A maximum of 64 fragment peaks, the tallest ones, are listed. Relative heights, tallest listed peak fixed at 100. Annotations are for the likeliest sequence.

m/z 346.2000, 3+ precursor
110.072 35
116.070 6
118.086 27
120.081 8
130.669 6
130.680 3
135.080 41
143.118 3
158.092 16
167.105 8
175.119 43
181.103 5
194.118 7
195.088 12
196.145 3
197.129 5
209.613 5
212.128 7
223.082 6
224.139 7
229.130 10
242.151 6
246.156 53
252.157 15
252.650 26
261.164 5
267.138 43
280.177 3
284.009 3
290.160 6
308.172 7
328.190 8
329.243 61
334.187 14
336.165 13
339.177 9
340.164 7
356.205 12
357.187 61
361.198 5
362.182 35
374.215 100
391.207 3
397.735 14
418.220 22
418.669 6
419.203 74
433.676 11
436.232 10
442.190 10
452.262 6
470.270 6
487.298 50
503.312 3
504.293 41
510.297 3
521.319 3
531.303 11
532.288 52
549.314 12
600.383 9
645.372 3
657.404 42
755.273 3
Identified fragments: y1 (175.119), y2 (246.156), y3 (374.215), y4 (487.298), y5 (600.383), y6 (657.404), y7(2+) (397.735), b2 (242.151), b4 (436.232), b5 (549.314), y1-NH3 (158.092), y2-NH3 (229.130), y3-H2O (356.205), y3-NH3 (357.187), y4-NH3 (470.270), b2-H2O (224.139), b3-H2O (361.198), b3-NH3 (362.182), b3-H2O(2+) (181.103), b4-H2O (418.220), b4-NH3 (419.203), b4-H2O(2+) (209.613), b5-H2O (531.303), b5-NH3 (532.288), b6-NH3 (645.372), a5 (521.319), internal HG (195.088), internal LHG (308.172), H immonium (110.072)
Peptide: QLHGLLQAR with an M+1 precursor (fairly confident)
Chemical formula: C45H78N16O12
Explained intensity: 63%
Backbone bonds with an ion: 7 of 8
From protein: Multiple inositol polyphosphate phosphatase 1 (MINPP1, Q9UNW1)
Protein positions: 104-112
Species: Homo sapiens
Residues the ladder does not order: Q1-L2

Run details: Source species: Homo sapiens. Proteins were proteolysed with trypsin. The fragments were produced by HCD.